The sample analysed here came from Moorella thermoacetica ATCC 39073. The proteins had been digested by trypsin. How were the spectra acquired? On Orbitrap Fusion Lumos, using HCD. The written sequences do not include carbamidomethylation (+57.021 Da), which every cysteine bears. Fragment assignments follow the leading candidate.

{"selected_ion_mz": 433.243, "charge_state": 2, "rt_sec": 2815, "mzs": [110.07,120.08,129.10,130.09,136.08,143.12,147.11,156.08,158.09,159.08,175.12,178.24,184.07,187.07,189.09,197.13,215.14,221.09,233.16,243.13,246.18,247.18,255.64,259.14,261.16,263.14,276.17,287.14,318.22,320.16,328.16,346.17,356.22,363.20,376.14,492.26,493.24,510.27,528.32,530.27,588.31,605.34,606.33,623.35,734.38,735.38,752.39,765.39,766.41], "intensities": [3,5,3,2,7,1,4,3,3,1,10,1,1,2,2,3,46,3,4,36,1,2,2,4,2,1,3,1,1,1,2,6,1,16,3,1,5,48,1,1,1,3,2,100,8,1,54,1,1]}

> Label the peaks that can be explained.
175.12 → y1
276.17 → y2
363.20 → y3
510.27 → y4
255.64 → y4 2+
623.35 → y5
752.39 → y6
243.13 → b2
356.22 → b3
158.09 → y1-NH3
259.14 → y2-NH3
346.17 → y3-NH3
492.26 → y4-H2O
493.24 → y4-NH3
605.34 → y5-H2O
606.33 → y5-NH3
734.38 → y6-H2O
215.14 → a2
189.09 → int ST
233.16 → int IF-CO
261.16 → int IF
120.08 → immonium F

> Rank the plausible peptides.
IEIFSTR [99%]

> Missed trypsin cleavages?
None were missed.